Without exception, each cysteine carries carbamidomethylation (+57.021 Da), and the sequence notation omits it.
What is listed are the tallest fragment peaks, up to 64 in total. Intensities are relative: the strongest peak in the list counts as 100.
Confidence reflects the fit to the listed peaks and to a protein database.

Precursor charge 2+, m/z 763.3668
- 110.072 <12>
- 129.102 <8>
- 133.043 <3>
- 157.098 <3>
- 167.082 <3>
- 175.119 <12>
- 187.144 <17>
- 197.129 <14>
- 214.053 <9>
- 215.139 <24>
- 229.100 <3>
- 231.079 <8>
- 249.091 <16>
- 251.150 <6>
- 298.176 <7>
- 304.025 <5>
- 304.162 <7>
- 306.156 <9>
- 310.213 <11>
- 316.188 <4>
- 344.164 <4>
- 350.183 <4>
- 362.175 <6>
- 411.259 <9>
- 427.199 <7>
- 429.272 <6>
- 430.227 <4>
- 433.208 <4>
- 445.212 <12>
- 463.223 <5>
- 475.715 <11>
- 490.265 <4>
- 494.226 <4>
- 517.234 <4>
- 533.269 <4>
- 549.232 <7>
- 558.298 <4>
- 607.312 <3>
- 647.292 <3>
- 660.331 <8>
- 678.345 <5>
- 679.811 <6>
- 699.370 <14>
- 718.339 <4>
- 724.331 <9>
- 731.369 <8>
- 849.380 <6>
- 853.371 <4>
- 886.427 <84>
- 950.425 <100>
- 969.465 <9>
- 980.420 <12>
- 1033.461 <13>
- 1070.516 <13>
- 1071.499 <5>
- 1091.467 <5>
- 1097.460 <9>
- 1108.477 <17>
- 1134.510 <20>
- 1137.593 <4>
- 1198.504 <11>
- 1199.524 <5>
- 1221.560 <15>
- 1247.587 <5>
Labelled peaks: 175.119 = y1, 187.144 = a2, 197.129 = b2-H2O, 215.139 = b2, 298.176 = int. TIT-H2O, 304.162 = y2, 310.213 = b3-H2O, 316.188 = int. TIT, 344.164 = int. ITM[Oxidation]-H2O, 362.175 = int. ITM[Oxidation], 411.259 = b4-H2O, 429.272 = b4, 463.223 = int. TITM[Oxidation], 475.715 = y8^2+, 490.265 = y4, 517.234 = y9-CH4SO^2+, 549.232 = y9^2+, 558.298 = b5-H2O, 647.292 = y11-H2O^2+, 660.331 = y6-CH4SO, 724.331 = y6, 731.369 = p-CH4SO^2+, 853.371 = y7, 886.427 = y8-CH4SO, 950.425 = y8, 1033.461 = y9-CH4SO, 1097.460 = y9, 1134.510 = y10-CH4SO, 1198.504 = y10, 1247.587 = y11-CH4SO
ID: ITITM[Oxidation]PESM[Oxidation]SVER
Confidence: very strong
PTMs: oxidation on M5 and oxidation on M9
Formula: C62H108N16O24S2
Precursor mass error: +1.7 ppm
Protein: Cysteine synthase (cysK_2, A0AAI8QFI1)
Order not fixed by the main ion series: I1-T2, S8-M9, S10-V11

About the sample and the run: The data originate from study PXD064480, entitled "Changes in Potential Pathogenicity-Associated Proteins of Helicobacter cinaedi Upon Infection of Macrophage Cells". Species: Helicobacter cinaedi CCUG 18818 = ATCC BAA-847. Sample details: strain: ATCC BAA-847. Enzyme used for proteolysis: trypsin. Source instrument: Q Exactive HF.